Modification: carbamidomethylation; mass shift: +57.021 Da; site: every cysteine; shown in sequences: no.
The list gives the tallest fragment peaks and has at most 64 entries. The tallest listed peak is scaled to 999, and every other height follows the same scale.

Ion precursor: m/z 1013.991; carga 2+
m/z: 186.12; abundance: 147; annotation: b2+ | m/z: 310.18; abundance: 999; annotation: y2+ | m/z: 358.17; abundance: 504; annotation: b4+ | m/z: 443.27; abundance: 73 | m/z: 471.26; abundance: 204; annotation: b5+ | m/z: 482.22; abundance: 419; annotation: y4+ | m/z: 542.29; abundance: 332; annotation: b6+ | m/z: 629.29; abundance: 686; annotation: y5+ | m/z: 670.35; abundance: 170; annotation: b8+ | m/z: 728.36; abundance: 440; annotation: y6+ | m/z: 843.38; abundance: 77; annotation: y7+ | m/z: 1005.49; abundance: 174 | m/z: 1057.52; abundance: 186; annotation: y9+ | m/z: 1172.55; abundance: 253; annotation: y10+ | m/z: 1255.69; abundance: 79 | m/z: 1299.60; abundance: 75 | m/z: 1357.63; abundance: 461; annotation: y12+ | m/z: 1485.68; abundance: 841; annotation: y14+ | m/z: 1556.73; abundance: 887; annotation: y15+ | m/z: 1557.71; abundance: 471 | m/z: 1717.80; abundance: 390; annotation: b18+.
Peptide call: GKGDIAGANADTLDVFGDYK (high, 99%)
Modifications: none | Elemental formula: C88H135N23O32 | Theoretical neutral mass: 2025.9643 Da | Matched intensity: 89% | Observed mass: 2025.967 Da | Residues the ladder does not order: G1-K2, G3-D4, G7-A8, N9-A10, T12-L13, G17-D18, Y19-K20

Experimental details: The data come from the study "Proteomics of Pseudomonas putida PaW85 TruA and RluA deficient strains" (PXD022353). The origin of the sample is Pseudomonas putida KT2440. Recorded for this sample: strain: PaW85 (KT2440 isogenic); material: whole cells; genotype: truA deletion; medium: M9 glucose + casamino acids; time: mid-log phase. The proteins had been digested by trypsin. Instrument used: LTQ Orbitrap XL.